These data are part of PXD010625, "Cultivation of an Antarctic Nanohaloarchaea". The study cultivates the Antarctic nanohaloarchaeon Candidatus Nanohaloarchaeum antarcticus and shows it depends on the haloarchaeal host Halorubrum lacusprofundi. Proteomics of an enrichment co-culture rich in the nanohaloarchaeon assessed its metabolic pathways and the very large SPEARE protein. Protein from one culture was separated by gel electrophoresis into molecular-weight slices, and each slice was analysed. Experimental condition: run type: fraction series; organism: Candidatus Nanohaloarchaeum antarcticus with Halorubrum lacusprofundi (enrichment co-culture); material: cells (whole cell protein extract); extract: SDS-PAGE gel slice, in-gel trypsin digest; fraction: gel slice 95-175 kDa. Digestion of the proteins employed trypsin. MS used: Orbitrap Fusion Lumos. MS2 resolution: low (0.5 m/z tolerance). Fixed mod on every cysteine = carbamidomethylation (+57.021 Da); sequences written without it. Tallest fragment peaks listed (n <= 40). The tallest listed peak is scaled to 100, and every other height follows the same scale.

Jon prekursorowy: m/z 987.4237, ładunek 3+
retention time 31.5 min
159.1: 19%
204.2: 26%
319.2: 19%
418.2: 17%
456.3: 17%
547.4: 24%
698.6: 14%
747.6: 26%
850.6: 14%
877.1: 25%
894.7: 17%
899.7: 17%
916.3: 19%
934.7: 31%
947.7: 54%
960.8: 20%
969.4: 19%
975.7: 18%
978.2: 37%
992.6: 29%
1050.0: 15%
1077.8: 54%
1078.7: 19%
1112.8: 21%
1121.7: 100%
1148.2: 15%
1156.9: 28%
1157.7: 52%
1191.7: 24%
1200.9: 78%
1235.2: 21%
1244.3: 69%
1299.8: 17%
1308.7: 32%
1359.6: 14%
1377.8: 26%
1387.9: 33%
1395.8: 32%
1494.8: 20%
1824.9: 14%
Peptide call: WGTESSASGDDDEEVSEREFTVEVN[Deamidated]GK (98%)
Theoretical neutral mass: 2959.2479 Da
Error: +0.5 ppm
Matched intensity: 74%
Bond coverage: 17 of 26
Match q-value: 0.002
Residues the ladder does not order: G2-E4, G9-D11, E17-R18, F20-V22, G26-K27
Fragment matches: 1121.7 is y20^2; 1200.9 is y22^2; 1244.3 is y23^2; 1077.8 is y19^2; 1387.9 is y26^2; 1395.8 is y12; 1308.7 is y11; 934.7 is y16^2; 1156.9 is y21^2; 1377.8 is y12-H2O; 204.2 is y2; 747.6 is y7 or y13^2; 877.1 is y15^2; 547.4 is y5; 1191.7 is y22-H2O^2; 1112.8 is y20-H2O^2; 1235.2 is y23-H2O^2; 960.8 is b18-H2O^2 or b18-NH3^2; 1494.8 is y13; 159.1 is imm W; 319.2 is y3; 969.4 is b18^2; 418.2 is y4; 1299.8 is y24-H2O^2; 894.7 is y8; 456.3 is b4-H2O; 1148.2 is y21-H2O^2; 698.6 is y12^2